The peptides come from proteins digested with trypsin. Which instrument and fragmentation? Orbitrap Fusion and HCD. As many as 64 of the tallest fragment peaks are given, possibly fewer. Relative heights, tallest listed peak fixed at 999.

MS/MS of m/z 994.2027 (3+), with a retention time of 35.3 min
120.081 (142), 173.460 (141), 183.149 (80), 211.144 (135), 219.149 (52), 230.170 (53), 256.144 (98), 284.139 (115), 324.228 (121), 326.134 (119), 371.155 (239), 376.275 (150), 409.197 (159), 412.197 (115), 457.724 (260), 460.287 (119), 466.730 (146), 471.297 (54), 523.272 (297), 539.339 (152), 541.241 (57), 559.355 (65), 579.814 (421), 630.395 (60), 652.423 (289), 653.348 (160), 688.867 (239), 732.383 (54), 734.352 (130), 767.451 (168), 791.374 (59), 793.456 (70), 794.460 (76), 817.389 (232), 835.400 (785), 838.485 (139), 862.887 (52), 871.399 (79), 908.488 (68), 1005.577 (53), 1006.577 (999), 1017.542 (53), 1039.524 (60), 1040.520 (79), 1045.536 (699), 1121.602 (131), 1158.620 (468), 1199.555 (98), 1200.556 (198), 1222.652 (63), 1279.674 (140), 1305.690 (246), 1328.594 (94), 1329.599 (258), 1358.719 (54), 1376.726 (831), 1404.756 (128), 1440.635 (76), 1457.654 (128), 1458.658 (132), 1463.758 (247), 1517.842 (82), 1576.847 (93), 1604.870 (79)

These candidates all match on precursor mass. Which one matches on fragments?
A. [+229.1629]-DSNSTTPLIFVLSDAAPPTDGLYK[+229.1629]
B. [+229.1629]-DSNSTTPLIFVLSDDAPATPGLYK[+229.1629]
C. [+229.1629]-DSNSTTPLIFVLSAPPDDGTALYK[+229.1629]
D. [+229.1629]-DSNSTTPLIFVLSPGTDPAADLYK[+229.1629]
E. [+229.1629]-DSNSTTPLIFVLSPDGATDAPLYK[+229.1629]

(D)
Matched b and y ion counts: 16 for A, 16 for B, 17 for C, 22 for D and 17 for E.

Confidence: 0.99
Assigned peaks: y1 376.275, y2 539.339, y3 652.423, y4 767.451, y5 838.485, y7 1006.577, y8 1121.602, y9 1222.652, y10 1279.674, y11 1376.726, y11++ 688.867, y12 1463.758, y12++ 732.383, y13 1576.847, b5 734.352, b6 835.400, b8 1045.536, b9 1158.620, b10 1305.690, b11 1404.756, b12 1517.842, b13 1604.870, y11-H2O 1358.719, b6-H2O 817.389, a8 1017.542, int(PL-CO) 183.149, int(PL) 211.144, int(PLI) 324.228, int(PGTD) 371.155, int(PLIF) 471.297, imm F 120.081, tag ion 230.170